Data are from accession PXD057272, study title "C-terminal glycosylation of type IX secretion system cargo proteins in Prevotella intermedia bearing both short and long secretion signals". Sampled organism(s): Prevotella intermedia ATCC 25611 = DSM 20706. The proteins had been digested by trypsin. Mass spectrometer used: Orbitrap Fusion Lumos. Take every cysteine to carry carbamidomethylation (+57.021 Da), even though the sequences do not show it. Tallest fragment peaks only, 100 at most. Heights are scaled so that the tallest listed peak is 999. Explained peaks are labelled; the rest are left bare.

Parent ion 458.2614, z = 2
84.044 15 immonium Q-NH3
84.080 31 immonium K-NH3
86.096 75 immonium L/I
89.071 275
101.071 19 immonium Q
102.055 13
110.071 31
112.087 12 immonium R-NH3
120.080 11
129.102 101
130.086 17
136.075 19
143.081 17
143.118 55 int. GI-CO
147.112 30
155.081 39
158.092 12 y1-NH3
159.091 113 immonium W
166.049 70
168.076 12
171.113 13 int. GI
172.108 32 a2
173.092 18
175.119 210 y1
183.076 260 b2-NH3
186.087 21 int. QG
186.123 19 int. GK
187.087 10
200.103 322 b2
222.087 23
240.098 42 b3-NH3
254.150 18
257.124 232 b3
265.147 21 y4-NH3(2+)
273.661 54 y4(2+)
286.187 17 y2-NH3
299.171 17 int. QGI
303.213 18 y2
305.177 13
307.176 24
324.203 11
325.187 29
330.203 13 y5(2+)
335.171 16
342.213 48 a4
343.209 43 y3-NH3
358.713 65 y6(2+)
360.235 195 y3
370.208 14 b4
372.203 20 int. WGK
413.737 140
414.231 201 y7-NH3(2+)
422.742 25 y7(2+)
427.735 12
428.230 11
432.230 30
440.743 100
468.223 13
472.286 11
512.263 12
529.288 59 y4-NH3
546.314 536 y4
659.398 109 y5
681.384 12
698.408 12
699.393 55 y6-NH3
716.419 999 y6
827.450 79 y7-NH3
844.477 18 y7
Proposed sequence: AQGIWGKR
Match confidence: 99%
Molecular formula: C41H66N14O10; Monoisotopic mass: 914.5086 Da; Precursor error: -0.4 ppm; Bonds covered: 7 of 7; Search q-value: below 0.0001; Order taken from the database: none